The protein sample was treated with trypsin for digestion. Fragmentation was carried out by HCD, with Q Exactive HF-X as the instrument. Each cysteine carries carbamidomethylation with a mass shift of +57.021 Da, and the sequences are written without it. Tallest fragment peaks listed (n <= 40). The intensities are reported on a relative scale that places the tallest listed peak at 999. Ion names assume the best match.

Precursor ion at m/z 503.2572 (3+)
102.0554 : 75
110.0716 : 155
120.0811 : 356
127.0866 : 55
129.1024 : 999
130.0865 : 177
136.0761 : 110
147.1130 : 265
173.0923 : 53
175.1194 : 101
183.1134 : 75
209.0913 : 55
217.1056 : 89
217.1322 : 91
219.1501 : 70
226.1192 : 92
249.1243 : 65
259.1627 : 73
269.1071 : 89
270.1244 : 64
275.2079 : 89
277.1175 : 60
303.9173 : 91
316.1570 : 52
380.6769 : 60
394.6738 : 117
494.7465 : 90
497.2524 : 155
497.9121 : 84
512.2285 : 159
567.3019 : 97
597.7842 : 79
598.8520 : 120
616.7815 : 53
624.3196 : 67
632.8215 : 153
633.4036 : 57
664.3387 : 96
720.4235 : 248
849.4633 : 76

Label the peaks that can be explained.
147.11	y1
275.21	y2
720.42	y7
849.46	y8
567.30	y10^2
632.82	y11^2
512.23	b4
394.67	b6^2
129.10	y1-H2O
130.09	y1-NH3
226.12	b2-H2O
497.25	precursor-H2O^3
249.12	internal FE-CO
269.11	internal MH
277.12	internal FE
102.06	imm. E
110.07	imm. H
120.08	imm. F

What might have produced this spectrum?
DKMHFESGSTLKK (0.99)

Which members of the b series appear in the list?
b4 and b6.

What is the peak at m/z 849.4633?
Ion y8 is the peak at m/z 849.4633: the last 8 residues (ESGSTLKK), charge 1+.